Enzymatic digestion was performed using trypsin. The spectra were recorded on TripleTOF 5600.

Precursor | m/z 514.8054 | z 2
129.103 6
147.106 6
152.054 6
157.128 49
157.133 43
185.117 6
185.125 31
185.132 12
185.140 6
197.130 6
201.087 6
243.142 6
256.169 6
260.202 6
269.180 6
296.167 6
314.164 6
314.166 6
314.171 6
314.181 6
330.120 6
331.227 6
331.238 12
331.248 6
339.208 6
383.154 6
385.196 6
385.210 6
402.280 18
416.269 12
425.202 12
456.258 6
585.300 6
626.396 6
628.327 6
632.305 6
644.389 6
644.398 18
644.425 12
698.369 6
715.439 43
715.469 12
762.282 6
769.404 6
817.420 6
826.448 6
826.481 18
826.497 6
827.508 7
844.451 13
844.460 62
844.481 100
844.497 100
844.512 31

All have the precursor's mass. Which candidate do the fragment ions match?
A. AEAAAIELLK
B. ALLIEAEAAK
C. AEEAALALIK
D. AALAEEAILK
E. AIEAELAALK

E.

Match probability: 0.98
Peak identities: y1-H2O at 129.103 | a2 at 157.133 | b2 at 185.125 | int. LAA at 256.169 | y2 at 260.202 | b3 at 314.171 | y3 at 331.238 | b4 at 385.210 | y6-H2O at 626.396 | y6 at 644.398 | b7 at 698.369 | y7 at 715.439 | b8 at 769.404 | y8-H2O at 826.481 | y8 at 844.481